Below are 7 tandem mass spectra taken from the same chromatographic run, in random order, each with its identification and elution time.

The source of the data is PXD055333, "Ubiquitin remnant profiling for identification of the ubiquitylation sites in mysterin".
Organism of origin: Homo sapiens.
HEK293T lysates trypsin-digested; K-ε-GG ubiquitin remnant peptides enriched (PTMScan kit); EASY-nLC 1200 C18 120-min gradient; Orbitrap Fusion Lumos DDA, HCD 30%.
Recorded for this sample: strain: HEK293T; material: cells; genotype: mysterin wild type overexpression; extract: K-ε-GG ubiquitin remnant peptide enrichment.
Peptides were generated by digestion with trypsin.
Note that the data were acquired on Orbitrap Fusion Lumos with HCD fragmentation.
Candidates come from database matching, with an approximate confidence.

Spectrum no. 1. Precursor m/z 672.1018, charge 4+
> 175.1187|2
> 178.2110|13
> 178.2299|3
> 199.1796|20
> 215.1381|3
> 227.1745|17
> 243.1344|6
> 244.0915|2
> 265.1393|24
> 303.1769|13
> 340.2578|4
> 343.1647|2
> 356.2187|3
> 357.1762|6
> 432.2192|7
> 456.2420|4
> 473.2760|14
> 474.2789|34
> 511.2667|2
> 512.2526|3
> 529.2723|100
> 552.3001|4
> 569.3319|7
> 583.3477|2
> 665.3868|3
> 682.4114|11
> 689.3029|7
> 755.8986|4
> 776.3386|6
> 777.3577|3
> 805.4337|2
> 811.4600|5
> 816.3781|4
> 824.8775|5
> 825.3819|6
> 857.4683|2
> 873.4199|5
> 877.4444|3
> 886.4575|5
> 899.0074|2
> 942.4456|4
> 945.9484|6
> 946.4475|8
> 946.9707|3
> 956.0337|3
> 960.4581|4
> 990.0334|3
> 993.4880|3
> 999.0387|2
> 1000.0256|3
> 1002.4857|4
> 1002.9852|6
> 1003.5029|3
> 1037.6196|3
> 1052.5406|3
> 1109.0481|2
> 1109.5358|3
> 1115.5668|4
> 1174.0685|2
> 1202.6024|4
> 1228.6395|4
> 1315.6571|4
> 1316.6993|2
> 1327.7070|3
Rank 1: ILLENVLK[+114.0429]PLHFTYNSC[+57.0215]PEGAR (99%)
Peak labels: 175.1187 -> y_1, 199.1796 -> a_2, 215.1381 -> int. LE-CO, 227.1745 -> b_2, 243.1344 -> int. LE, 244.0915 -> int. EN, 265.1393 -> y_5²⁺, 303.1769 -> y_3, 340.2578 -> b_3, 356.2187 -> int. LLE, 357.1762 -> int. LEN, 432.2192 -> y_4, 456.2420 -> int. LENV, 511.2667 -> y_5-H2O, 529.2723 -> y_5, 583.3477 -> b_5, 665.3868 -> b_6-NH3, 682.4114 -> b_6, 689.3029 -> y_6, 776.3386 -> y_7, 824.8775 -> y_14²⁺, 825.3819 -> y_14²⁺ iso1, 945.9484 -> y_15²⁺, 946.4475 -> y_15²⁺ iso1, 990.0334 -> b_16-H2O²⁺, 993.4880 -> y_16-H2O²⁺, 999.0387 -> b_16²⁺, 1002.4857 -> y_16²⁺, 1002.9852 -> y_16²⁺ iso1, 1109.0481 -> y_18²⁺
Retention time: 83.4 min

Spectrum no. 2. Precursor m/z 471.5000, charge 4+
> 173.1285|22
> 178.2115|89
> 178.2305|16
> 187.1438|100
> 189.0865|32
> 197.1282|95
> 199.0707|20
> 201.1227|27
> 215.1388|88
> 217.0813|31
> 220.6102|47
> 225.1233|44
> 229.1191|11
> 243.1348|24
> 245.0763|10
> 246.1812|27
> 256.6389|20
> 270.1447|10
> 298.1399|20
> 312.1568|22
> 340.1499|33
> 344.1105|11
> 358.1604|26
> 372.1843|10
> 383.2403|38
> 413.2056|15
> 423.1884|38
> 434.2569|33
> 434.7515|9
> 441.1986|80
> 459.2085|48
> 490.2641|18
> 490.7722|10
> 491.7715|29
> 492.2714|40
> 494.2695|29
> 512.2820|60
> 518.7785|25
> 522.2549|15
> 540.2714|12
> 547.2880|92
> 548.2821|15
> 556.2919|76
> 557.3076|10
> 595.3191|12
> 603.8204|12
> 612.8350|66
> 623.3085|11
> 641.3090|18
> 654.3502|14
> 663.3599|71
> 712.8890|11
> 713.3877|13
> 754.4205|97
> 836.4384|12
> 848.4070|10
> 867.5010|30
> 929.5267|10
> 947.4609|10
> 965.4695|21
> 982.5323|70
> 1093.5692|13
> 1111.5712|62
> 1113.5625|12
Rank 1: ELDTVTLEDIK[+114.0429]EHVK (99%)
Peak labels: 173.1285 -> int. TV-CO, 189.0865 -> int. DT-CO, 199.0707 -> int. DT-H2O, 201.1227 -> int. TV, 215.1388 -> a_2, 217.0813 -> int. DT, 225.1233 -> b_2-H2O, 229.1191 -> int. LD, 243.1348 -> b_2, 245.0763 -> int. ED, 246.1812 -> y_2, 340.1499 -> b_3-H2O, 358.1604 -> b_3, 383.2403 -> y_3, 434.2569 -> y_6²⁺, 441.1986 -> b_4-H2O, 459.2085 -> b_4, 491.7715 -> y_7²⁺, 494.2695 -> y_4-H2O, 512.2820 -> y_4, 540.2714 -> b_5-H2O, 547.2880 -> y_8-H2O²⁺, 556.2919 -> y_8²⁺, 603.8204 -> y_9-H2O²⁺, 612.8350 -> y_9²⁺, 641.3090 -> b_6-H2O, 654.3502 -> y_10-H2O²⁺, 663.3599 -> y_10²⁺, 712.8890 -> y_11²⁺, 713.3877 -> y_11²⁺ iso1, 754.4205 -> y_5, 867.5010 -> y_6, 982.5323 -> y_7, 1093.5692 -> y_8-H2O, 1111.5712 -> y_8
Retention time: 69.6 min

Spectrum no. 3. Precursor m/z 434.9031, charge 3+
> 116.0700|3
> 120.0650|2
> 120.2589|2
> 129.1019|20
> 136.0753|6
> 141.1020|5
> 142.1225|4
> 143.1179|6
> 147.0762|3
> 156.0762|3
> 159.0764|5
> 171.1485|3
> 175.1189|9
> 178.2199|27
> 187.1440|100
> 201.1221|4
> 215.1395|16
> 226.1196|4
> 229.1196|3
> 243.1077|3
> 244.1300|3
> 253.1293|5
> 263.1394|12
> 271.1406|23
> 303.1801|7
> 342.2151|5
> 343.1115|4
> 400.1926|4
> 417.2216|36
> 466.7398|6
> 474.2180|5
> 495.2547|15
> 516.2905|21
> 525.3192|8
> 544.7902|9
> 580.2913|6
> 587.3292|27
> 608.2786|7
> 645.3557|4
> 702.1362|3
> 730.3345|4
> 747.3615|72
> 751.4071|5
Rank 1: TIVK[+114.0429]C[+57.0215]AVNQR (99%)
Peak labels: 175.1189 -> y_1, 187.1440 -> a_2, 215.1395 -> b_2, 243.1077 -> int. NQ, 303.1801 -> y_2, 342.2151 -> int. VK[+114.0429], 400.1926 -> y_3-NH3, 417.2216 -> y_3, 474.2180 -> int. K[+114.0429]C[+57.0215]A, 495.2547 -> y_7²⁺, 516.2905 -> y_4, 544.7902 -> y_8²⁺, 587.3292 -> y_5, 730.3345 -> y_6-NH3, 747.3615 -> y_6
Retention time: 38.0 min

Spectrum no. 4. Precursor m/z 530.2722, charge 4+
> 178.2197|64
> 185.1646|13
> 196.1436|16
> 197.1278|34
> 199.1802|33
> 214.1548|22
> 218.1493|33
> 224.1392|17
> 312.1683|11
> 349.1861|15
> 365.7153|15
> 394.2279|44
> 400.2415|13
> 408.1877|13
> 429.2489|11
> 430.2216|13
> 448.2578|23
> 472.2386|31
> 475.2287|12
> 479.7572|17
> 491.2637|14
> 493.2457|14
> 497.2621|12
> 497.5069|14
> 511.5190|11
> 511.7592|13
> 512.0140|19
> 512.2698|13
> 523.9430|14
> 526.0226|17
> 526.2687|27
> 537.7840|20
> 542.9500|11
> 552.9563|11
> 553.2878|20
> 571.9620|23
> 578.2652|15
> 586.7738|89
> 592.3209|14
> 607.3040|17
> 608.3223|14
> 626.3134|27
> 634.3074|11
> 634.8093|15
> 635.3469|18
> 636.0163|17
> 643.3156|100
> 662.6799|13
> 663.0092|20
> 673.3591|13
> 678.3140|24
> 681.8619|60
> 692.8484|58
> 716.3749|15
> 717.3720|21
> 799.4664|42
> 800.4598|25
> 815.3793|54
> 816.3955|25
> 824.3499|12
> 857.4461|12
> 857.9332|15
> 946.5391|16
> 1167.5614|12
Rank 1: QLYSK[+114.0429]VINDKHDDVMAK (99%)
Peak labels: 214.1548 -> a_2, 218.1493 -> y_2, 224.1392 -> b_2-H2O, 349.1861 -> y_3, 408.1877 -> y_7²⁺, 429.2489 -> int. SK[+114.0429]V, 448.2578 -> y_4, 472.2386 -> y_8²⁺, 526.0226 -> p-NH3⁴⁺, 526.2687 -> p-NH3⁴⁺ iso1, 542.9500 -> y_13³⁺, 571.9620 -> y_14³⁺, 578.2652 -> y_10-NH3²⁺, 586.7738 -> y_10²⁺, 626.3134 -> y_15³⁺, 634.3074 -> b_15³⁺, 634.8093 -> y_11-NH3²⁺, 643.3156 -> y_11²⁺, 678.3140 -> y_6, 692.8484 -> y_12²⁺, 716.3749 -> b_5-H2O, 815.3793 -> y_7, 857.4461 -> y_14²⁺, 946.5391 -> b_7
Retention time: 49.5 min

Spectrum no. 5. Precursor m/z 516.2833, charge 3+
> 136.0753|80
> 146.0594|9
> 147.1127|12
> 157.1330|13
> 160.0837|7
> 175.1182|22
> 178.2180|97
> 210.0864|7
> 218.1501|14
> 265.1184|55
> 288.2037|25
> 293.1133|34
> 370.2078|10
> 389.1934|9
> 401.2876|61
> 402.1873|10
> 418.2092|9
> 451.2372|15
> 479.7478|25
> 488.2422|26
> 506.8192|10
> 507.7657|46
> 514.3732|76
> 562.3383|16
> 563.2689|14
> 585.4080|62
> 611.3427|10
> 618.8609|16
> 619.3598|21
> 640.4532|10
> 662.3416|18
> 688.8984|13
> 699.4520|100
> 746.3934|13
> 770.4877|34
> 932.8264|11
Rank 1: YEQNK[+114.0429]ANALLIR (99%)
Peak labels: 136.0753 -> Y immonium, 175.1182 -> y_1, 265.1184 -> a_2, 288.2037 -> y_2, 293.1133 -> b_2, 370.2078 -> int. ANAL, 401.2876 -> y_3, 506.8192 -> y_8²⁺, 514.3732 -> y_4, 585.4080 -> y_5, 619.3598 -> y_10-NH3²⁺, 699.4520 -> y_6, 770.4877 -> y_7
Retention time: 51.6 min

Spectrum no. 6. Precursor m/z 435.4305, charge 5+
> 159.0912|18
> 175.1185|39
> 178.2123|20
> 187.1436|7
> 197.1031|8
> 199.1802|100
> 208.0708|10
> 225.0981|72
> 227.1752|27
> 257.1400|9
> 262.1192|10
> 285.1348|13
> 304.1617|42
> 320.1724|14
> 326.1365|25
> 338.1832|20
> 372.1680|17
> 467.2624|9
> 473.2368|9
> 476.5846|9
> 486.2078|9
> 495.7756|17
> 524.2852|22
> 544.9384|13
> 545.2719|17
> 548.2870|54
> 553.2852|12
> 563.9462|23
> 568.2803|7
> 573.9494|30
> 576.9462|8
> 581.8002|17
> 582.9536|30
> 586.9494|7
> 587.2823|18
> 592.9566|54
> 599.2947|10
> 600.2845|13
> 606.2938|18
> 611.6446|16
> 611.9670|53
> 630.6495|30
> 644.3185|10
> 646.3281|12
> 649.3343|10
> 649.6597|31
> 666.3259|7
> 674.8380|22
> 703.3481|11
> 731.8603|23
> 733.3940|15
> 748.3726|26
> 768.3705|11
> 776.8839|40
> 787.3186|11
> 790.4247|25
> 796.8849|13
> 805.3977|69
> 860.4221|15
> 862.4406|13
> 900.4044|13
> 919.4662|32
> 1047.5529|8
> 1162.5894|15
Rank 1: ILLSHFNWDKEK[+114.0429]LMER (99%)
Peak labels: 159.0912 -> W immonium, 175.1185 -> y_1, 197.1031 -> int. SH-CO, 199.1802 -> a_2, 225.0981 -> int. SH, 227.1752 -> b_2, 257.1400 -> int. HF-CO, 262.1192 -> int. FN, 285.1348 -> int. HF, 304.1617 -> y_2, 320.1724 -> int. LSH-H2O, 338.1832 -> int. LSH, 372.1680 -> int. SHF, 486.2078 -> int. SHFN, 524.2852 -> y_7²⁺, 548.2870 -> y_4, 581.8002 -> y_8²⁺, 582.9536 -> y_12³⁺, 611.9670 -> y_13³⁺, 649.6597 -> y_14³⁺, 666.3259 -> y_9-NH3²⁺, 674.8380 -> y_9²⁺, 731.8603 -> y_10²⁺, 790.4247 -> y_5, 796.8849 -> y_11-NH3²⁺, 805.3977 -> y_11²⁺, 919.4662 -> y_6, 1047.5529 -> y_7, 1162.5894 -> y_8
Retention time: 67.0 min

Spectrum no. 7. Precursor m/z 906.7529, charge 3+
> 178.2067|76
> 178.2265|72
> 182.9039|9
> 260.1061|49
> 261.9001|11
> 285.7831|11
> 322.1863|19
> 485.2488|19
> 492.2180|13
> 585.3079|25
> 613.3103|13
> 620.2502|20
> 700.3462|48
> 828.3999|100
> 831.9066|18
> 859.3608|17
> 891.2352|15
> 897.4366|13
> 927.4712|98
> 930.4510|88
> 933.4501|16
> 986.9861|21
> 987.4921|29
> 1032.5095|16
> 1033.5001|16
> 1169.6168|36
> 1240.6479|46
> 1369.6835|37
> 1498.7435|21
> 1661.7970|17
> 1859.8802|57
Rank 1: MQNNEELPTYEEAK[+114.0429]VQSQYFR (99%)
Peak labels: 260.1061 -> b_2, 322.1863 -> y_2, 485.2488 -> y_3, 585.3079 -> y_8²⁺, 613.3103 -> y_4, 700.3462 -> y_5, 828.3999 -> y_6, 859.3608 -> b_7, 927.4712 -> y_7, 930.4510 -> y_14²⁺, 986.9861 -> y_15²⁺, 987.4921 -> y_15²⁺ iso1, 1169.6168 -> y_8, 1240.6479 -> y_9, 1369.6835 -> y_10, 1498.7435 -> y_11, 1661.7970 -> y_12, 1859.8802 -> y_14
Retention time: 70.3 min